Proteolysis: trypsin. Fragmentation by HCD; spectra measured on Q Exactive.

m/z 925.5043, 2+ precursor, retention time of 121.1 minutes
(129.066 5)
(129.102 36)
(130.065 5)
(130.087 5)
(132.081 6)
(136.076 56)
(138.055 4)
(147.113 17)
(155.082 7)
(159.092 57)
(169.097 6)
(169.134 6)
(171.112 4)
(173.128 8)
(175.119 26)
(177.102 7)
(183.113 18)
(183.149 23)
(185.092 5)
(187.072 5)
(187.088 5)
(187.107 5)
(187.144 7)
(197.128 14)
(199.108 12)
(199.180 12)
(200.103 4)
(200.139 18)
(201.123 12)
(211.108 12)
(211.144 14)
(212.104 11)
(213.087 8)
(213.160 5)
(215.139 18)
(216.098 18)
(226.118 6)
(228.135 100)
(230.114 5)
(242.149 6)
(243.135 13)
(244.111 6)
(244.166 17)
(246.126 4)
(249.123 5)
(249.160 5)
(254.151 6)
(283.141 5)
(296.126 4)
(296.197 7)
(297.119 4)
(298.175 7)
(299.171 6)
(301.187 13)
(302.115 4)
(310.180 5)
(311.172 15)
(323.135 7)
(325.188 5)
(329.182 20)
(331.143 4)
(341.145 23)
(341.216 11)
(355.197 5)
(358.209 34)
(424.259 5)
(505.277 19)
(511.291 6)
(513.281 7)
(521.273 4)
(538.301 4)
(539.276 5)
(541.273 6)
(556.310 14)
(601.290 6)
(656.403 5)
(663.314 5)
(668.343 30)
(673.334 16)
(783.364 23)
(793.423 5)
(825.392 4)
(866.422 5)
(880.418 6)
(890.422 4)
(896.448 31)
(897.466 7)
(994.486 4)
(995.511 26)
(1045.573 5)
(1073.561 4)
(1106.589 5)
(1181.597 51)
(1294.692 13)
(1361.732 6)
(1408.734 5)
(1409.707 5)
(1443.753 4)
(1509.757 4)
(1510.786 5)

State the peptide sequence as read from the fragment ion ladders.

With m/z 925.5043 and charge 2+, the precursor has a neutral mass of 1848.994 Da.

We read the y series from the C-terminus, starting from water plus a proton (19.018):
y1 147.113: +128.095 = K
y2 244.166: +97.053 = P
y3 301.187: +57.021 = G
y4 358.209: +57.022 = G
y5 505.277: +147.068 = F
y6 668.343: +163.066 = Y
y7 783.364: +115.021 = D
y8 896.448: +113.084 = L/I
y9 995.511: +99.063 = V
y10 1181.597: +186.086 = W
y11 1294.692: +113.095 = L/I
y12 1408.734: +114.042 = N
Step from the final y ion to the whole peptide (MH+): 441.27 = an open gap

b ladder as read from the N-terminus, with a proton (1.007) as the base:
b2 228.135: +227.128 = a gap that may be A + R, or L/I + N, or Q + V (this step gives no order)
b3 341.216: +113.081 = L/I
b5 556.310: +215.094 = a gap that may be N + T, or Q + S (this step gives no order)

Across the two ladders, b 341.216 to the complement of y 1408.734: 101.06 = T

Putting the steps together: [227.128 Da]LTNLWVLDYFGGPK. This is not a full sequence. L stands for leucine or isoleucine, which have the same mass.

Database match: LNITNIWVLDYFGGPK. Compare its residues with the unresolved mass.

The gap of 227.128 is LN, calculated 227.127.
The whole peptide comes to 1848.977 Da, against 1848.994 measured.

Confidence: fairly confident, 90%
Identified fragments: 129.10 [y1-H2O]; 130.09 [y1-NH3]; 136.08 [imm. Y]; 147.11 [y1]; 155.08 [int. GP]; 159.09 [imm. W]; 187.14 [int. IT-CO]; 197.13 [int. IT-H2O]; 200.14 [a2]; 211.11 [b2-NH3]; 212.10 [int. GGP]; 213.16 [int. VL]; 215.14 [int. IT]; 216.10 [int. TN]; 228.14 [b2]; 244.17 [y2]; 301.19 [y3]; 311.17 [int. NIT-H2O]; 329.18 [int. NIT]; 341.22 [b3]; 358.21 [y4]; 424.26 [b4-H2O]; 505.28 [y5]; 513.28 [int. NIWV]; 538.30 [b5-H2O]; 539.28 [b5-NH3]; 556.31 [b5]; 668.34 [y6]; 783.36 [y7]; 896.45 [y8]; 995.51 [y9]; 1181.60 [y10]; 1294.69 [y11]; 1408.73 [y12]; 1509.76 [y13]